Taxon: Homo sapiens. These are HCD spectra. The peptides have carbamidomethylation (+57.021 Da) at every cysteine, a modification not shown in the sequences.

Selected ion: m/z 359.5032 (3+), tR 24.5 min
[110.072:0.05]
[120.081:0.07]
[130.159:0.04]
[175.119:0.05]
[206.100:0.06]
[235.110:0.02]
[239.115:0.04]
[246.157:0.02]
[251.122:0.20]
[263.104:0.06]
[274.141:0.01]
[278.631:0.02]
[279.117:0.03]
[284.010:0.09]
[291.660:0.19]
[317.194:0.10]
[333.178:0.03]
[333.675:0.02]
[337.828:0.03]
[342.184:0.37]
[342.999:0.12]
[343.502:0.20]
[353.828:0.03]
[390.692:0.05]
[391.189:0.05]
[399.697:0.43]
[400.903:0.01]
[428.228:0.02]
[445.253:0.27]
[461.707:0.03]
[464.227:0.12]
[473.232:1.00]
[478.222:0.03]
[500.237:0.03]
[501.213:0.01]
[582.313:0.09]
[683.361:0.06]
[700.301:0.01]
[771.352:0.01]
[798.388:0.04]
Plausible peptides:
* MFDTHQAAR [firm, 99%]
Modifications: none
Bond coverage: 8 of 8
Protein: Exosome complex component 10 (EXOSC10, Q01780)
Species: Homo sapiens
Observed mass: 1075.488 Da
Fragment assignments:
* 110.072 = imm H
* 120.081 = imm F
* 175.119 = y1
* 235.110 = int. FD-CO
* 239.115 = int. TH
* 246.157 = y2
* 251.122 = a2
* 263.104 = int. FD
* 279.117 = b2
* 291.660 = y5^2
* 317.194 = y3
* 333.178 = y6-H2O^2
* 342.184 = y6^2
* 353.828 = parent-NH3^3
* 390.692 = y7-H2O^2
* 391.189 = y7-NH3^2
* 399.697 = y7^2
* 428.228 = y4-NH3
* 445.253 = y4
* 464.227 = y8-H2O^2
* 473.232 = y8^2
* 501.213 = int. FDTH
* 582.313 = y5
* 683.361 = y6
* 798.388 = y7